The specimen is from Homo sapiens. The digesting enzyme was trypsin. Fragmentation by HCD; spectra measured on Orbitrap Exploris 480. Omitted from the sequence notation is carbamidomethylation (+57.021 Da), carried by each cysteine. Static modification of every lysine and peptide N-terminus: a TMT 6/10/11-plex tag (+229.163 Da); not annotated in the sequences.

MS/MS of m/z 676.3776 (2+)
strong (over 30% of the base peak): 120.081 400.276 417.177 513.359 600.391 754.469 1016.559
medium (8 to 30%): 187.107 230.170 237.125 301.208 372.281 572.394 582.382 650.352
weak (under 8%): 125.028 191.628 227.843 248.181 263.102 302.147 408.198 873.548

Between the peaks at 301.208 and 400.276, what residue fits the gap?
With a residue mass of 99.068, valine (V) matches the gap of 99.068.

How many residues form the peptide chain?
11 residues long.

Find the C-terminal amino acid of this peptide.
Residue: alanine (A).

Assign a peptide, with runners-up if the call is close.
AVISPGFDVFA
Probability: 99%

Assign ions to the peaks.
120.08 (immonium F), 230.17 (tag ion), 237.13 (y_2), 263.10 (int(FD)), 301.21 (b_1), 302.15 (int(PGF)), 372.28 (a_2), 400.28 (b_2), 417.18 (int(PGFD)), 513.36 (b_3), 572.39 (a_4), 582.38 (b_4-H2O), 600.39 (b_4), 754.47 (b_6), 1016.56 (b_8)

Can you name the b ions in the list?
b1, b2, b3, b4, b6 and b8.

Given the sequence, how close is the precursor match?
The calculated m/z equals 676.3766; accordingly, the error equals +1.5 ppm.